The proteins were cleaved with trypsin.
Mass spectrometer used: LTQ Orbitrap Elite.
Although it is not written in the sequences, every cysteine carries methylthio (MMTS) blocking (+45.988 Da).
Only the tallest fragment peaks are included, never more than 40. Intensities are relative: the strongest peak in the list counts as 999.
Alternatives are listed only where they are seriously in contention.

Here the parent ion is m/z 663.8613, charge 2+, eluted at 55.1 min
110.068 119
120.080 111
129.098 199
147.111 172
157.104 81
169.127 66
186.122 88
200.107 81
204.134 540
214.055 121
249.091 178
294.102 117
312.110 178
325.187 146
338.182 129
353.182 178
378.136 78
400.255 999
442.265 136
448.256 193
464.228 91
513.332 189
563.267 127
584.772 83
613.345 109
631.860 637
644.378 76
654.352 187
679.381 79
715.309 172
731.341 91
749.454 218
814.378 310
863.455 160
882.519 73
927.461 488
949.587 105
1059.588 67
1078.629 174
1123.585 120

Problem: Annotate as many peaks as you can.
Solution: y1 147.111, y2 204.134, y4 400.255, y5 513.332, y7 749.454, y9 949.587, y10 1078.629, y11(2+) 613.345, b2 249.091, b3 378.136, b6 715.309, b7 814.378, b8 927.461, b8(2+) 464.228, b10 1123.585, y2-H2O 186.122, b10-CH4SO 1059.588, p-CH4SO(2+) 631.860, SLH internal 338.182

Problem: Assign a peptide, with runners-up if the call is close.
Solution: TM(ox)ESLHVIPVGK
Conf.: very likely

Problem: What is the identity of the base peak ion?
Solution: Ion y4 is the peak at m/z 400.255: the last 4 residues (PVGK), charge 1+.